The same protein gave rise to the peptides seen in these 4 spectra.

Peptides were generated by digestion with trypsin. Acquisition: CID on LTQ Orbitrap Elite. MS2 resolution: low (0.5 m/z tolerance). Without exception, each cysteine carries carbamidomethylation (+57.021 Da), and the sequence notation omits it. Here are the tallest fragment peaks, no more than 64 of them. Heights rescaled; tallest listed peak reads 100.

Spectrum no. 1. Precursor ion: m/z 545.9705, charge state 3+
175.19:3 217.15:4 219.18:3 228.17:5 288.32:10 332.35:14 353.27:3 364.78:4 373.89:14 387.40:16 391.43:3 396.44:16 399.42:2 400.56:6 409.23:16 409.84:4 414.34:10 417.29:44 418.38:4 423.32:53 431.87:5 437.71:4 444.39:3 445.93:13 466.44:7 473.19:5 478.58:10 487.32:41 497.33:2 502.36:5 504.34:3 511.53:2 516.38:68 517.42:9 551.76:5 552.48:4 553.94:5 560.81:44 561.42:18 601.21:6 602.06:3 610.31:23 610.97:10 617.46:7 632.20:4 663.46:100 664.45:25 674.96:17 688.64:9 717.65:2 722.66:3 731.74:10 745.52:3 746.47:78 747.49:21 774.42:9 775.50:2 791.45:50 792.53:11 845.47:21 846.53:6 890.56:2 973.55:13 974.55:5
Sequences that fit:
1) RM(+15.99)ILSEVQFVEIR [99%]
Marked peaks:
- y1, 175.19
- y2, 288.32
- y5^2, 332.35
- b6-18^2, 364.78
- b6^2, 373.89
- y6-18^2, 387.40
- y6^2, 396.44
- b7-18^2, 414.34
- y3 or b3, 417.29
- b7^2, 423.32
- y7^2, 445.93
- b8^2, 487.32
- y4, 516.38
- y4 13C, 517.42
- y9^2, 553.94
- b9^2, 560.81
- y10^2 or b10^2, 610.31
- b5, 617.46
- y5, 663.46
- y5 13C, 664.45
- b11^2, 674.96
- b12^2 or y12-18^2, 731.74
- b6, 746.47
- b6 13C, 747.49
- y6-17, 774.42
- y6-17 13C, 775.50
- y6, 791.45
- y6 13C, 792.53
- b7, 845.47
- b7 13C, 846.53
- y7, 890.56
- b8, 973.55
- b8 13C, 974.55

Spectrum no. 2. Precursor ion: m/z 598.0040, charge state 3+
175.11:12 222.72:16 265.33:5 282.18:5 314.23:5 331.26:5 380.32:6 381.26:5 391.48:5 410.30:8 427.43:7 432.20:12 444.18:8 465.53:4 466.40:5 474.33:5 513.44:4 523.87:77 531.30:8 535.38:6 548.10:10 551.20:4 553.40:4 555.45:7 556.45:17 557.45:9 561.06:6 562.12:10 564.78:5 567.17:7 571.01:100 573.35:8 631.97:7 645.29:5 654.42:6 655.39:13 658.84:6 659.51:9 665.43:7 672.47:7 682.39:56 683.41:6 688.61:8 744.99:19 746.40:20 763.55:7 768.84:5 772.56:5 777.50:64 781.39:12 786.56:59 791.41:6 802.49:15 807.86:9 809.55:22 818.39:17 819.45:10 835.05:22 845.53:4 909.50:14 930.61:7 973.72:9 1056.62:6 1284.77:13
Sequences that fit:
1) RM(+15.99)ILSEVQFVEIRR [99%]
Marked peaks:
- y1, 175.11
- y3^2, 222.72
- y2-17, 314.23
- y2, 331.26
- y6^2, 410.30
- y3, 444.18
- y7^2, 474.33
- y8^2, 523.87
- y4-18, 555.45
- y4-17, 556.45
- b9^2, 561.06
- y4, 573.35
- y10^2, 631.97
- y5-18, 654.42
- y5-17, 655.39
- y5, 672.47
- y11^2, 688.61
- y12^2, 744.99
- b6, 746.40
- y6-17, 802.49
- b13^2 or y13-18^2, 809.55
- y13^2, 818.39
- b7, 845.53
- b8, 973.72

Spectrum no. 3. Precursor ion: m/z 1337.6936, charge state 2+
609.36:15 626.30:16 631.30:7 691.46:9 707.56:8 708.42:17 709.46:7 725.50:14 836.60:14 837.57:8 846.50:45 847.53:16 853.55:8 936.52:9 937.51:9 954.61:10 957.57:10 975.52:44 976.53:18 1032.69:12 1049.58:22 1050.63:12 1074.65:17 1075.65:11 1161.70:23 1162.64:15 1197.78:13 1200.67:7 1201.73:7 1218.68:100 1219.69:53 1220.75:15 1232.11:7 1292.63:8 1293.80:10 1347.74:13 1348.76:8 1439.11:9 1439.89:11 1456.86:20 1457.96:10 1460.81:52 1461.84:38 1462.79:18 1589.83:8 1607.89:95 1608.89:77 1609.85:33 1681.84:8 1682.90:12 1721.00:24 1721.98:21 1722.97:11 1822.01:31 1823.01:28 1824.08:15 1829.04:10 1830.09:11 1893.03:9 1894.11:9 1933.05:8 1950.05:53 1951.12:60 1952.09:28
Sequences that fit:
1) NVQANVVGATIFLEGSVESQQDLQK [99%]
Marked peaks:
- b6-17, 609.36
- b6, 626.30
- y5, 631.30
- b7-18, 707.56
- b7-17, 708.42
- b7-17 13C, 709.46
- b7, 725.50
- b9-17, 836.60
- b9-17 13C, 837.57
- y7, 846.50
- y7 13C, 847.53
- b9, 853.55
- b10-18, 936.52
- b10, 954.61
- y8-18, 957.57
- y8, 975.52
- y8 13C, 976.53
- b11-18, 1049.58
- y9, 1074.65
- y9 13C, 1075.65
- y10, 1161.70
- y10 13C, 1162.64
- b12-17, 1197.78
- y11-18, 1200.67
- y11, 1218.68
- y11 13C, 1219.69
- y12, 1347.74
- y12 13C, 1348.76
- b14-17, 1439.89
- b14, 1456.86
- b14 13C, 1457.96
- y13, 1460.81
- y13 13C, 1461.84
- y14-18, 1589.83
- y14, 1607.89
- y14 13C, 1608.89
- b17-17, 1682.90
- y15, 1721.00
- y15 13C, 1721.98
- y16, 1822.01
- y16 13C, 1823.01
- b18, 1829.04
- b18 13C, 1830.09
- y17, 1893.03
- y17 13C, 1894.11
- y18-17, 1933.05
- y18, 1950.05
- y18 13C, 1951.12

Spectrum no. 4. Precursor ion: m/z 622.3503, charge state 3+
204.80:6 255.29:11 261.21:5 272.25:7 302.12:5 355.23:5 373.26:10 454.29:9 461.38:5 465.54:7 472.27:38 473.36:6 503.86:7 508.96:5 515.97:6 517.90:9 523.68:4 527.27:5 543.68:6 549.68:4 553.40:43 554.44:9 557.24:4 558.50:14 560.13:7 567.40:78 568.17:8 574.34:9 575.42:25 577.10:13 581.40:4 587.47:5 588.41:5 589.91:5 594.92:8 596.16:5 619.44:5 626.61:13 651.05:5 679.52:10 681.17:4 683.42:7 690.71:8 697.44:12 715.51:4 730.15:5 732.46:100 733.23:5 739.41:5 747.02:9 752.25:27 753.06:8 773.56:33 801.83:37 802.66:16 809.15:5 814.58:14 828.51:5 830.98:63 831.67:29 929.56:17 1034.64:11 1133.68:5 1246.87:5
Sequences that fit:
1) GFDSTKRELVIFVTPR [99%]
Marked peaks:
- y2, 272.25
- y3-18, 355.23
- y3, 373.26
- y4-18, 454.29
- b8^2, 461.38
- y4, 472.27
- y4 13C, 473.36
- b9^2, 517.90
- b10-18^2 or b15-18^3, 558.50
- b10^2, 567.40
- y5, 619.44
- y11^2, 679.52
- b12^2, 697.44
- y6-17, 715.51
- y12^2, 730.15
- y6, 732.46
- b13^2, 747.02
- y13^2, 773.56
- y7-17, 814.58
- y14^2, 830.98
- y7, 831.67
- b9, 1034.64
- b10, 1133.68
- b11, 1246.87

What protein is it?
Protein transporter, outer bacterial membrane secretin (Secretin) family (MXAN_3106, Q1D7R4, Myxococcus xanthus).

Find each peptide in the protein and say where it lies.
NVQANVVGATIFLEGSVESQQDLQK (180-204), RMILSEVQFVEIR (226-238), RMILSEVQFVEIRR (226-239), GFDSTKRELVIFVTPR (434-449).

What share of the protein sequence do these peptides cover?
11% (55 of 482 residues).